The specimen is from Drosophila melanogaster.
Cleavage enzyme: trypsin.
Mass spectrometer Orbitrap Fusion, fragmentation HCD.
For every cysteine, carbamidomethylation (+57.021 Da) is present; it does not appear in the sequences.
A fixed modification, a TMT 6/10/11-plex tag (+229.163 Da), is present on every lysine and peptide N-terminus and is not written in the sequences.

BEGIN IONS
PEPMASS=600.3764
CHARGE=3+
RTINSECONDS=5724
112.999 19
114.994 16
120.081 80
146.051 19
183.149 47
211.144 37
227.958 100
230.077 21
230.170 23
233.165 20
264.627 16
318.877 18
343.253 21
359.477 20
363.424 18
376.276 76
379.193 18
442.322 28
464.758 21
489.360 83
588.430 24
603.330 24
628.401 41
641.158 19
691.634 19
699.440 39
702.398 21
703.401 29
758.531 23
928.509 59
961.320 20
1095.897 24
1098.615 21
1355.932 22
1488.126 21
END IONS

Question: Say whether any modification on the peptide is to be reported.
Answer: No reportable modification.

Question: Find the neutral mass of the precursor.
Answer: 1798.107 Da. Working: subtract the proton mass 1.00728 from the m/z, then multiply by 3.

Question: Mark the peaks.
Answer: 376.276 y1; 489.360 y2; 588.430 y3; 758.531 y5; 343.253 b1; 442.322 b2; 628.401 b3; 699.440 b4; 928.509 b6; 1098.615 b8; 230.170 intact tag

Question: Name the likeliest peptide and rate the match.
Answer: IVWANDLGLVLK
Assignment confidence: 99%

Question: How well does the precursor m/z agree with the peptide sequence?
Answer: The m/z should be 600.3780 in theory, so the error is -2.7 ppm.

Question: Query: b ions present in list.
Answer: b1, b2, b3, b4, b6 and b8.

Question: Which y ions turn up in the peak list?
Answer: y1, y2, y3 and y5.

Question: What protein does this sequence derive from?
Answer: SD17909p (Cnx99A, Q86P47), residues 189 to 200.